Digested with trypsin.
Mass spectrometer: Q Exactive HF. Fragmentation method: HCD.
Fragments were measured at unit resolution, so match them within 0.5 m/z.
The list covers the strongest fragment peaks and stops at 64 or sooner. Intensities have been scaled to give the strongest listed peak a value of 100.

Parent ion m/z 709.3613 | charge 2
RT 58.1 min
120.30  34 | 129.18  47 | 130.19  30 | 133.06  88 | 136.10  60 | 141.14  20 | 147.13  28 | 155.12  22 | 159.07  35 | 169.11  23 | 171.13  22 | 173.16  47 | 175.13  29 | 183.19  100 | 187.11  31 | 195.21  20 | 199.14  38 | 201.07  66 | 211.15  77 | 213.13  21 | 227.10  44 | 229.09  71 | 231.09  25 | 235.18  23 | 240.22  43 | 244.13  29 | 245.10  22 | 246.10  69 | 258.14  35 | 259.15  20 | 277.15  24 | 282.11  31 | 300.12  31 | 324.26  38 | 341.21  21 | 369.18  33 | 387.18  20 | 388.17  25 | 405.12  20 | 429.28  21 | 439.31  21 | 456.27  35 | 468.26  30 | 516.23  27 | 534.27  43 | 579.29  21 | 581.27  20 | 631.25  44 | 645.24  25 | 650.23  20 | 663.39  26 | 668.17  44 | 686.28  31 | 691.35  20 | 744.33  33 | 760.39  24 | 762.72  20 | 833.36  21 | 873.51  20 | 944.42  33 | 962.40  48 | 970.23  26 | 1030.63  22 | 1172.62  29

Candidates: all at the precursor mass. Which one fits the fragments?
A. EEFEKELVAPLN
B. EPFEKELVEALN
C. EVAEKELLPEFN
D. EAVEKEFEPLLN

The answer is D. Counting the matched b and y ions gives 6 for A, 8 for B, 7 for C and 11 for D.

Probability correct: 99%
Peak identities: y_1+ +N at 133.06, y_2+ +L at 246.10, y_4+ +PL at 456.27, b_2+ +EA at 201.07, b_3+ +V at 300.12, b_4+ +E at 429.28, b_6+ +KE at 686.28, b_7+ +F at 833.36, b_8+ +E at 962.40, b_10+ +PL at 1172.62, y_3-H2O+ at 341.21, y_4-NH3+ at 439.31, b_3-H2O+ at 282.11, b_8-H2O+ at 944.42, a_2+ at 173.16